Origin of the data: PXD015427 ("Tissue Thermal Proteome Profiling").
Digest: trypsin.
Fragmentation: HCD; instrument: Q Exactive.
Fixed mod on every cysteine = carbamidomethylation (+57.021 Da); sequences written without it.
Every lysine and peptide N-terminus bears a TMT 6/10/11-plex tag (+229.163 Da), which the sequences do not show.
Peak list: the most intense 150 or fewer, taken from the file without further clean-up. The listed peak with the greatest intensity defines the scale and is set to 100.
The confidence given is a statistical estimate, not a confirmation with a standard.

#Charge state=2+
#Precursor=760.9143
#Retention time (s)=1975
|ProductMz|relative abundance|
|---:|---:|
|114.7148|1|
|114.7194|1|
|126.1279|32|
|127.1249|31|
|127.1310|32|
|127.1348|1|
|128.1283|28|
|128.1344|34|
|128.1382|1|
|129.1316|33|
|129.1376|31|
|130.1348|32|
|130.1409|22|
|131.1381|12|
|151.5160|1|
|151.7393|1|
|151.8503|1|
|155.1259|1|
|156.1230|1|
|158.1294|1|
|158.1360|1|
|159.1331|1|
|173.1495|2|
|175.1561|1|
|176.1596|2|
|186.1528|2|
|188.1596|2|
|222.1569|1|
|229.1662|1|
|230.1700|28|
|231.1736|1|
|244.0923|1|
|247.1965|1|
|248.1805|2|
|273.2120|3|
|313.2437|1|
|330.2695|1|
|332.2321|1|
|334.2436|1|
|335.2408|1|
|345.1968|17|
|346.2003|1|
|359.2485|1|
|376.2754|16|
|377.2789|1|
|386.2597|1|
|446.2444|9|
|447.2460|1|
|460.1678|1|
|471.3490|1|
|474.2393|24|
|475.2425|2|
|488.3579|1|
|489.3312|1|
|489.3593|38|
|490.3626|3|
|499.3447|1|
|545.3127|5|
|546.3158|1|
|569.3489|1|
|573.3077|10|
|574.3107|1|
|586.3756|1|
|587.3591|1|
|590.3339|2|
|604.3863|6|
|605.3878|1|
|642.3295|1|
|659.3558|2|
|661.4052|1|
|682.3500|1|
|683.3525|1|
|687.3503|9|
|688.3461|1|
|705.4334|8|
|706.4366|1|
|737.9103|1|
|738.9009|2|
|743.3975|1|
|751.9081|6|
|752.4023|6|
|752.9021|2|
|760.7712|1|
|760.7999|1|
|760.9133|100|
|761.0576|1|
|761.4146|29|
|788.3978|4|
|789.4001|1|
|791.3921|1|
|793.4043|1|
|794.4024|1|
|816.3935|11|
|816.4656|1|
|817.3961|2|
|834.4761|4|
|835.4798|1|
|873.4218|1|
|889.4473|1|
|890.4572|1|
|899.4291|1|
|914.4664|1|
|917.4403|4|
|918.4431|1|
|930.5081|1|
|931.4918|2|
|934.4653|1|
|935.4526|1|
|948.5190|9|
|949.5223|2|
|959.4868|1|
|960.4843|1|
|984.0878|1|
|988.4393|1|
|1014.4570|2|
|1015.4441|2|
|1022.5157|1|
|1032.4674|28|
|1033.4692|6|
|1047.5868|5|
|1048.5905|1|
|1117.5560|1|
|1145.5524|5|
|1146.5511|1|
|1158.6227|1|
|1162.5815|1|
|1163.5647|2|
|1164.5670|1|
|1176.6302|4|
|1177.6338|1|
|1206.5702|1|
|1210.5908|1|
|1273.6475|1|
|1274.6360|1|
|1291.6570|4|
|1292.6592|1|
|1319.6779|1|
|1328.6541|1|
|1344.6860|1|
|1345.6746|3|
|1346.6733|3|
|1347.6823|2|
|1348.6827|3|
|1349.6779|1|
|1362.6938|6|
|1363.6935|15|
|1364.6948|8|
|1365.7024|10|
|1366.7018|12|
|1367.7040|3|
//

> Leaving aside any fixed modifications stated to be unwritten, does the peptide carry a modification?
The answer is no.

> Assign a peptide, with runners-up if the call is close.
DEVNETDLK 99%

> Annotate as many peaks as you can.
760.9133 -> prec²⁺, 489.3593 -> y2, 128.1344 -> tag reporter, 129.1316 -> tag reporter, 126.1279 -> tag reporter, 127.1310 -> tag reporter, 130.1348 -> tag reporter, 129.1376 -> tag reporter, 127.1249 -> tag reporter, 761.4146 -> prec²⁺+i, 230.1700 -> whole tag, 1032.4674 -> b7, 128.1283 -> tag reporter, 474.2393 -> b2, 130.1409 -> tag reporter, 345.1968 -> b1, 376.2754 -> y1, 131.1381 -> tag reporter, 816.3935 -> b5, 573.3077 -> b3, 948.5190 -> y6, 687.3503 -> b4, 446.2444 -> a2, 705.4334 -> y4, 752.4023 -> prec-NH3²⁺, 1033.4692 -> b7+i, 604.3863 -> y3, 751.9081 -> prec-H2O²⁺, 1047.5868 -> y7, 1145.5524 -> b8, 545.3127 -> a3, 917.4403 -> b6, 1176.6302 -> y8, 788.3978 -> a5, 834.4761 -> y5, 490.3626 -> y2+i, 1014.4570 -> b7-H2O, 1015.4441 -> b7-NH3, 659.3558 -> a4, 817.3961 -> b5+i, 475.2425 -> b2+i, 752.9021 -> prec-NH3²⁺+i, 931.4918 -> y6-NH3, 949.5223 -> y6+i, 816.4656 -> y5-H2O, 706.4366 -> y4+i, 889.4473 -> a6, 574.3107 -> b3+i, 1146.5511 -> b8+i, 1177.6338 -> y8+i, 1048.5905 -> y7+i, 1158.6227 -> y8-H2O, 377.2789 -> y1+i, 346.2003 -> b1+i, 918.4431 -> b6+i, 244.0923 -> int. NE, 231.1736 -> whole tag+i, 1117.5560 -> a8, 899.4291 -> b6-H2O, 460.1678 -> int. NETD, 789.4001 -> a5+i, 835.4798 -> y5+i, 930.5081 -> y6-H2O, 128.1382 -> tag reporter, 127.1348 -> tag reporter, 587.3591 -> y3-NH3, 447.2460 -> a2+i, 546.3158 -> a3+i, 890.4572 -> a6+i, 586.3756 -> y3-H2O, 605.3878 -> y3+i, 471.3490 -> y2-H2O, 359.2485 -> y1-NH3

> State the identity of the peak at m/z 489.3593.
What appears at m/z 489.3593 is y2, namely the last 2 residues (LK), charge 1+.